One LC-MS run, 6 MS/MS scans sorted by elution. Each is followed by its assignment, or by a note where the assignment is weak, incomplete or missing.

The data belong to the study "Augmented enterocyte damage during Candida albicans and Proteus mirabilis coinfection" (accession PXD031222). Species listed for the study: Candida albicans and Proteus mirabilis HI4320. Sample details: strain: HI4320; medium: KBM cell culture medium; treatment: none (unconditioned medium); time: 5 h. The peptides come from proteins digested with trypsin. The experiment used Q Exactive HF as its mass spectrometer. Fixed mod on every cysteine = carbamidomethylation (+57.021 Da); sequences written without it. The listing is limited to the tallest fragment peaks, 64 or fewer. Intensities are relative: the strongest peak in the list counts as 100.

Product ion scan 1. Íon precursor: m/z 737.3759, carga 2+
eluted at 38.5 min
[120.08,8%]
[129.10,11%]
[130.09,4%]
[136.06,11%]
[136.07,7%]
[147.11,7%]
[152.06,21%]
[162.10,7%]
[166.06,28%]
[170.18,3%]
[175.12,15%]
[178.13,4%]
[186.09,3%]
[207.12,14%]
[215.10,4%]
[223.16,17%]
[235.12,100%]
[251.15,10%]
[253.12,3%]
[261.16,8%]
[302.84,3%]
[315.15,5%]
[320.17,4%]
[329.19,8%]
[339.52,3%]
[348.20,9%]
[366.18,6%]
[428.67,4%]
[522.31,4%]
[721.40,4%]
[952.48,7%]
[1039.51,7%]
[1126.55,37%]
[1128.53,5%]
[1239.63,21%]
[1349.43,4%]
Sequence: PHISSGSSGQLTFR
Chance of being right: 90%
Other possibilities: none
Annotated peaks:
y_1 175.12
y_6 721.40
y_9 952.48
y_10 1039.51
y_11 1126.55
y_12 1239.63
b_2 235.12
b_3 348.20
a_2 207.12
internal HI-CO 223.16
internal HI 251.15
imm F 120.08

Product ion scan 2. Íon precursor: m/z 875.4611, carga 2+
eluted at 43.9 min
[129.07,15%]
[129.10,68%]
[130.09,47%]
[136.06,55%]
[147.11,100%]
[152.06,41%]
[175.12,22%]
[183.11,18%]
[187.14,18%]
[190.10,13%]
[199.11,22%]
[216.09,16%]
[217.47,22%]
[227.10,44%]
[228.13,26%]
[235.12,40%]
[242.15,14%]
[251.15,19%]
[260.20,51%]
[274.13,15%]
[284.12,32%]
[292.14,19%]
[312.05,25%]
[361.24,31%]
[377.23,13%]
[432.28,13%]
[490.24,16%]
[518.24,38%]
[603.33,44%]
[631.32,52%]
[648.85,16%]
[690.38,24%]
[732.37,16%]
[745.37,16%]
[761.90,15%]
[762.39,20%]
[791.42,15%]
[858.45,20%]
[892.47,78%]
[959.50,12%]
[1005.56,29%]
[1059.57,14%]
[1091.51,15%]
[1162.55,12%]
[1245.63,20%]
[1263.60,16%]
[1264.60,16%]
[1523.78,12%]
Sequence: GAVPEGPHITTSGNATIK
Chance of being right: 99%
Other possibilities: none
Annotated peaks:
y_1 147.11
y_2 260.20
y_3 361.24
y_4 432.28
y_7 690.38
y_8 791.42
y_9 892.47
y_10 1005.56
y_13(2+) 648.85
y_15(2+) 761.90
b_2 129.07
b_3 228.13
b_8 745.37
b_9 858.45
b_10 959.50
y_1-H2O 129.10
y_1-NH3 130.09
internal PEG 284.12
internal GPH 292.14
internal PEGPH 518.24
internal PEGPHI 631.32

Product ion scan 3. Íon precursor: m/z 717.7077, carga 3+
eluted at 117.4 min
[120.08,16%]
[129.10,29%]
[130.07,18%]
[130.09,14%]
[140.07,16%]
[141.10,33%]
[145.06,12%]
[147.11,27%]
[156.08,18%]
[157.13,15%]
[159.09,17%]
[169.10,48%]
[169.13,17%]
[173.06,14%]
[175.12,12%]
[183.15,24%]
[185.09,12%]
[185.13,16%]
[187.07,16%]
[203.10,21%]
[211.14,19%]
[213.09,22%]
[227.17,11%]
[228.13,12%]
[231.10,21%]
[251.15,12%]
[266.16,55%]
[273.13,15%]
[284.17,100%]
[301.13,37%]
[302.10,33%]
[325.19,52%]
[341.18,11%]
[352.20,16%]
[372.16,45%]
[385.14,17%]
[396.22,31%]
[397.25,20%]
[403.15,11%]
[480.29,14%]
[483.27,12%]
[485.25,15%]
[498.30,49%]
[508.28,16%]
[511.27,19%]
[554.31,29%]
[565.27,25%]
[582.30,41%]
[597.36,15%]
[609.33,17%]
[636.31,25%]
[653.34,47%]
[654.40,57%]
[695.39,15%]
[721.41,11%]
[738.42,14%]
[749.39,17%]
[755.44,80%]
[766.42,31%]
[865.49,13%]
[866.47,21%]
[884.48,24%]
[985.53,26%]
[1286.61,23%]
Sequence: APINWAIVN(deam)GETETGVTLHK
Chance of being right: 95%
Other possibilities: none
Annotated peaks:
y_1 147.11
y_2 284.17
y_3 397.25
y_4 498.30
y_5 597.36
y_6 654.40
y_7 755.44
y_8 884.48
y_9 985.53
y_12 1286.61
b_2 169.10
b_4 396.22
b_5 582.30
b_6 653.34
b_7 766.42
b_8 865.49
y_1-H2O 129.10
y_1-NH3 130.09
y_2-H2O 266.16
y_4-H2O 480.29
y_7-NH3 738.42
y_8-H2O 866.47
b_5-NH3 565.27
b_6-NH3 636.31
b_7-NH3 749.39
a_2 141.10
a_5 554.31
internal N(deam)G-CO 145.06
internal AI-CO 157.13
internal N(deam)G 173.06
internal PI-CO 183.15
internal AI 185.13
internal GE 187.07
internal ET-CO 203.10
internal PI 211.14
internal ET-H2O 213.09
internal IN 228.13
internal ET 231.10
internal LH 251.15
internal NW-CO 273.13
internal NW 301.13
internal N(deam)GE 302.10
internal PIN 325.19
internal TLH 352.20
internal NWA 372.16
internal N(deam)GET 403.15
internal INWA 485.25
internal PINW 511.27
internal PINWAI 695.39
imm W 159.09

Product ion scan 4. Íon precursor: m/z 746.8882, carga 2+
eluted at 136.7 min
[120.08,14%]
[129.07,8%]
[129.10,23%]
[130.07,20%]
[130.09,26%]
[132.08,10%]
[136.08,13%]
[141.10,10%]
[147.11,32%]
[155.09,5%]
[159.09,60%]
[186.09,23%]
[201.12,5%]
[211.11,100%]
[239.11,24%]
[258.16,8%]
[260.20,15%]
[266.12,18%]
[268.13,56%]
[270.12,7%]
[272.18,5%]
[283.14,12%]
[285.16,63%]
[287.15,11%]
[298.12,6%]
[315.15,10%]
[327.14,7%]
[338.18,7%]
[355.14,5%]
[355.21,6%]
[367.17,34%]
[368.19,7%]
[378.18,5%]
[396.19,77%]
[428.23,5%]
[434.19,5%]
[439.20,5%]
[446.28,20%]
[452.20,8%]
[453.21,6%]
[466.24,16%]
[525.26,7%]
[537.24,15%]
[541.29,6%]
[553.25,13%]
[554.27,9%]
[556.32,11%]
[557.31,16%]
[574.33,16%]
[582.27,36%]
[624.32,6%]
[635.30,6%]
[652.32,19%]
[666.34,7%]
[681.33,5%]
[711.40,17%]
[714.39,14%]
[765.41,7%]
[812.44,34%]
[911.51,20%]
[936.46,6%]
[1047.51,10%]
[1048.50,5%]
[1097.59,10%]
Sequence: IN(-nh3)GQWVTHQWLK
Chance of being right: 70%
Other possibilities: none
Annotated peaks:
y_1 147.11
y_2 260.20
y_3 446.28
y_4 574.33
y_5 711.40
y_6 812.44
y_7 911.51
y_8 1097.59
b_2 211.11
b_3 268.13
b_4 396.19
b_5 582.27
b_6 681.33
b_9 1047.51
y_1-H2O 129.10
y_1-NH3 130.09
y_4-H2O 556.32
y_4-NH3 557.31
b_4-H2O 378.18
a_4 368.19
a_5 554.27
internal GQ 186.09
internal VT 201.12
internal TH 239.11
internal HQ 266.12
internal QW-CO 287.15
internal QW 315.15
internal VTH 338.18
internal THQ 367.17
internal QWL 428.23
internal HQW 452.20
internal VTHQ 466.24
internal THQW 553.25
imm W 159.09

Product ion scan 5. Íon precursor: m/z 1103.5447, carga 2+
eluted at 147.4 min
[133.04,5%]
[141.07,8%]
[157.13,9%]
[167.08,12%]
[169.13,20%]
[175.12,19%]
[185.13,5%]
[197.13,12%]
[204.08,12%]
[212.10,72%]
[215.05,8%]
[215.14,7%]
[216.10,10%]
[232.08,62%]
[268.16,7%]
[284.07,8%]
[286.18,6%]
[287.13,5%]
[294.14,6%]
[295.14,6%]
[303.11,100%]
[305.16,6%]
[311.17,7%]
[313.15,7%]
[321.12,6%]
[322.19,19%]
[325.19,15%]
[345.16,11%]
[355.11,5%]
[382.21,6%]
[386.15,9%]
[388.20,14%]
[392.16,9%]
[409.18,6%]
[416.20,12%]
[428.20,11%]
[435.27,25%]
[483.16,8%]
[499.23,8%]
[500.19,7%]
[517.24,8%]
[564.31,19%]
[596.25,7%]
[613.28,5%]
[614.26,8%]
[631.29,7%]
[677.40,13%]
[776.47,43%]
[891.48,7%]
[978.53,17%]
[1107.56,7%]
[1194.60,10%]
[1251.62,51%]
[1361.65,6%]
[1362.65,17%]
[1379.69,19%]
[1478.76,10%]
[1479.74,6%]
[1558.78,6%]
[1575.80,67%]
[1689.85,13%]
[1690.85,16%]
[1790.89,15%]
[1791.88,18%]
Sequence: ACAITNPVQGSESDVIEIFR
Chance of being right: 99%
Other possibilities: none
Annotated peaks:
y_1 175.12
y_2 322.19
y_3 435.27
y_4 564.31
y_5 677.40
y_6 776.47
y_8 978.53
y_9 1107.56
y_10 1194.60
y_11 1251.62
y_13 1478.76
y_14 1575.80
y_15 1689.85
y_16 1790.89
b_2 232.08
b_3 303.11
b_4 416.20
b_5 517.24
b_6 631.29
y_2-NH3 305.16
y_12-NH3 1362.65
y_14-NH3 1558.78
b_5-H2O 499.23
b_6-H2O 613.28
b_6-NH3 614.26
a_2 204.08
a_4 388.20
internal AI-CO 157.13
internal PV-CO 169.13
internal AI 185.13
internal PV 197.13
internal NP 212.10
internal IT 215.14
internal TN 216.10
internal AIT-H2O 268.16
internal AIT 286.18
internal TNP-H2O 295.14
internal NPV 311.17
internal TNP 313.15
internal PVQ 325.19
internal CAI 345.16
internal PVQG 382.21
imm C(cam) 133.04
y_15 13C 1690.85

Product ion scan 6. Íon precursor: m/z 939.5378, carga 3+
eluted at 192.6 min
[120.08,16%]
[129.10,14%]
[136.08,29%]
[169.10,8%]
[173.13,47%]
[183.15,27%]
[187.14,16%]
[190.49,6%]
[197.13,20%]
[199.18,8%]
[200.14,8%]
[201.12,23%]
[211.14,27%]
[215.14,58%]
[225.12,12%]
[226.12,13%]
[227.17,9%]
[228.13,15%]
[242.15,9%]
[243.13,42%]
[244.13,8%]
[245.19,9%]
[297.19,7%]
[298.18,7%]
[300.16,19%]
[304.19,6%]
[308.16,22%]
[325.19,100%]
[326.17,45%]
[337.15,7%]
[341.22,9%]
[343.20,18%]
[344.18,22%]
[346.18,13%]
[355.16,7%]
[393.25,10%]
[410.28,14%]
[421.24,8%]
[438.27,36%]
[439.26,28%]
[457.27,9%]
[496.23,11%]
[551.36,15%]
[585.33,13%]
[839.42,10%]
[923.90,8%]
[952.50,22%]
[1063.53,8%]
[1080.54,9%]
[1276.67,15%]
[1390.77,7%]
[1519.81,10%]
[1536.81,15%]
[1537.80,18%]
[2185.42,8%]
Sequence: ELTLQPFNHPVFIPINLILEGVSLL
Chance of being right: 90%
Other possibilities: none
Annotated peaks:
y_2 245.19
b_2 243.13
b_3 344.18
b_4 457.27
b_5 585.33
b_9 1080.54
b_11 1276.67
b_13 1536.81
y_2-H2O 227.17
b_2-H2O 225.12
b_3-H2O 326.17
b_4-H2O 439.26
b_9-NH3 1063.53
b_13-NH3 1519.81
a_2 215.14
internal GVS-H2O 226.12
internal GVS 244.13
internal LEG 300.16
internal PIN 325.19
internal INL 341.22
internal TLQ 343.20
internal IPIN 438.27
internal PFNH 496.23
internal PINLI 551.36
imm F 120.08
b_13 13C 1537.80